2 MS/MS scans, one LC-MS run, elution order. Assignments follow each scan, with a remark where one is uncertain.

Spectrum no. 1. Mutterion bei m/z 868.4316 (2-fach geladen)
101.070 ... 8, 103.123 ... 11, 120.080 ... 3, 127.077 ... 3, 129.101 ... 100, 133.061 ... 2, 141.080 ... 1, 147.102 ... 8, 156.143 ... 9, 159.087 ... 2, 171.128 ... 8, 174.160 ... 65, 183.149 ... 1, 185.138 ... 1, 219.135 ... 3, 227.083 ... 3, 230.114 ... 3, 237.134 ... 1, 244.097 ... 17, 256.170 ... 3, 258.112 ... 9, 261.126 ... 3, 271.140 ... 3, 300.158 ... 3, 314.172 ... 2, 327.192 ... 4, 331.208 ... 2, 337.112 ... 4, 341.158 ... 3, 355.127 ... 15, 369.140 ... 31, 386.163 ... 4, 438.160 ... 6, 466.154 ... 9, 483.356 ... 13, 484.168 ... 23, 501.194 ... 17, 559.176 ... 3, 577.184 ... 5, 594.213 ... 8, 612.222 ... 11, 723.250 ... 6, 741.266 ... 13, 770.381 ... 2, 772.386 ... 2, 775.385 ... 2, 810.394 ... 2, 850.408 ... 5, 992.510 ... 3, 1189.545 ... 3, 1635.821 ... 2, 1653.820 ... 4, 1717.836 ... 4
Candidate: unidentified

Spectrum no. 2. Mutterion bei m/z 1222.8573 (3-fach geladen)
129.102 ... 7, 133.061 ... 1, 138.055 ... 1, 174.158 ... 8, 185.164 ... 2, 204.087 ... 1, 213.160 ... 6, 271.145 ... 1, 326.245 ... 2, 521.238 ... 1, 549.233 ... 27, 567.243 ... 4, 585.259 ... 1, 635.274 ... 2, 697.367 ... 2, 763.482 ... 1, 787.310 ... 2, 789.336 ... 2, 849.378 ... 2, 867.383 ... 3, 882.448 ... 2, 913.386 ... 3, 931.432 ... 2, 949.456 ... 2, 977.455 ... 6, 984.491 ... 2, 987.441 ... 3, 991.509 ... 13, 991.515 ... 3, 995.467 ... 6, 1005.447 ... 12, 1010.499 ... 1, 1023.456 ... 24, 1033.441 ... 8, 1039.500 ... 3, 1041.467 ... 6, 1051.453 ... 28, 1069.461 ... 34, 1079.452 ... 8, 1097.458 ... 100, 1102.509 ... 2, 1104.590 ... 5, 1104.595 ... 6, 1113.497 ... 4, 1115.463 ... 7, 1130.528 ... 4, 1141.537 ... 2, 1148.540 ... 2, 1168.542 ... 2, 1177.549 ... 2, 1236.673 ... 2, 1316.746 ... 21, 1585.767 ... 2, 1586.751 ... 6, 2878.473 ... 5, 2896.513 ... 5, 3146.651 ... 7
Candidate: no reliable match

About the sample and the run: Digestion protease: trypsin.